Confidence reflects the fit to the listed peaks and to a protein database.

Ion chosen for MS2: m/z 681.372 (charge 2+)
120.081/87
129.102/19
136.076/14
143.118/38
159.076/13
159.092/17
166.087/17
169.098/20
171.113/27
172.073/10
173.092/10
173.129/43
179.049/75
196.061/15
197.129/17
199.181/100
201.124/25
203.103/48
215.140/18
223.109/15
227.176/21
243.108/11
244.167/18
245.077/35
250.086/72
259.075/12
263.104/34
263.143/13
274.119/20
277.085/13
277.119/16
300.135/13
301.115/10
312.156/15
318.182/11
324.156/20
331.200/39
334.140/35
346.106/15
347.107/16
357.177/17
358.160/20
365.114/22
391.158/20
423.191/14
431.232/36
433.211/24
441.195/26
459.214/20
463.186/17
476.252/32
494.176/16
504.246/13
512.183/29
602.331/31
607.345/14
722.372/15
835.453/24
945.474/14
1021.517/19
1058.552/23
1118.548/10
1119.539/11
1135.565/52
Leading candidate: LINGELDYISPK, 99%
Modified residues: none | Calculated monoisotopic mass: 1360.7238 Da | Backbone bonds with an ion: 7 of 11 | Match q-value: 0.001 | Protein: Platelet-activating factor acetylhydrolase IB subunit alpha1 (pafah1b3, Q7ZTU4) | Protein positions: 84-95
Explained peaks: y_1-H2O = 129.102 | Imm-Y = 136.076 | a_2 = 199.181 | b_2 = 227.176 | y_2 = 244.167 | internal NGE = 301.115 | y_3 = 331.200 | internal ELD = 358.160 | y_5 = 607.345 | y_6 = 722.372 | y_7 = 835.453 | y_9 = 1021.517 | y_10-NH3 = 1118.548 | y_10 = 1135.565

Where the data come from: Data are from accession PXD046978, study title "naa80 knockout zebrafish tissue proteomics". Sampled organism(s): Danio rerio. Conditions of this sample: material: gut; genotype: wild type. Proteins were subjected to digestion with trypsin. Fragmentation by HCD; spectra measured on Orbitrap Exploris 480.